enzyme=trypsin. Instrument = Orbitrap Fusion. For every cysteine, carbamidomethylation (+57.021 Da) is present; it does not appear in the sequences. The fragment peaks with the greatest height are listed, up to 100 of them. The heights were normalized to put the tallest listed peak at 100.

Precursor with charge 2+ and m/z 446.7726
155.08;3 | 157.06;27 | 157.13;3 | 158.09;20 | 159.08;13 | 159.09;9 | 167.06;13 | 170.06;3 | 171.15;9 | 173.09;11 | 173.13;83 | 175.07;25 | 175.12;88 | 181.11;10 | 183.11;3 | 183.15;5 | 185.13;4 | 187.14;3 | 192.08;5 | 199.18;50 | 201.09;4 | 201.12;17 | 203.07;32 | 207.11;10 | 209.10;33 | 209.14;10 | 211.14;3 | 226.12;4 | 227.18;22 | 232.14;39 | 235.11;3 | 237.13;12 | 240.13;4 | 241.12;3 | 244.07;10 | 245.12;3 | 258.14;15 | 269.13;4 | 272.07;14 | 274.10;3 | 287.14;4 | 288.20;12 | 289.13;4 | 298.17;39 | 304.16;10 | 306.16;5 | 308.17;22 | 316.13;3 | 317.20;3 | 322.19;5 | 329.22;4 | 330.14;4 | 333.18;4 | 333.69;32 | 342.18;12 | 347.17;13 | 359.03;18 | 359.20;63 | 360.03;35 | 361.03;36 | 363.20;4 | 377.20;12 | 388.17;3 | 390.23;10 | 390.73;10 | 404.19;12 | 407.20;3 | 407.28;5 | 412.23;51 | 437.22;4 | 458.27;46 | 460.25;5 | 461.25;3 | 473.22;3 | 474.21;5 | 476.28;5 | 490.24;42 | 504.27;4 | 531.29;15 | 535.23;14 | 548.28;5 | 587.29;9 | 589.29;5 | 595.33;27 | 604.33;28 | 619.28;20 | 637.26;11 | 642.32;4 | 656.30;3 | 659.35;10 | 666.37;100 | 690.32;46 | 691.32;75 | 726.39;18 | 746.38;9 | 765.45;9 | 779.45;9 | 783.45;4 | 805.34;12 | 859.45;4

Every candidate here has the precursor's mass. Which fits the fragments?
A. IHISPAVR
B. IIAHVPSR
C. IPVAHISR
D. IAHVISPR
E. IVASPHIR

B, which is IIAHVPSR.

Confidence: very strong, 99%
Fragment ions: 175.12 (y1 +R), 359.20 (y3 +PS), 458.27 (y4 +V), 595.33 (y5 +H), 298.17 (y5++), 666.37 (y6 +A), 333.69 (y6++), 779.45 (y7 +I), 390.23 (y7++), 227.18 (b2 +II), 158.09 (y1-NH3), 245.12 (y2-NH3), 342.18 (y3-NH3), 199.18 (a2), 308.17 (internal AHV), 322.19 (internal IAH)
Likely co-fragmented peptide: TVGVMGDGR/2 at m/z 446.22, with 201.12 (b2), 232.14 (y2), 258.14 (b3), 347.17 (y3), 404.19 (y4), 535.23 (y5), 691.32 (y7)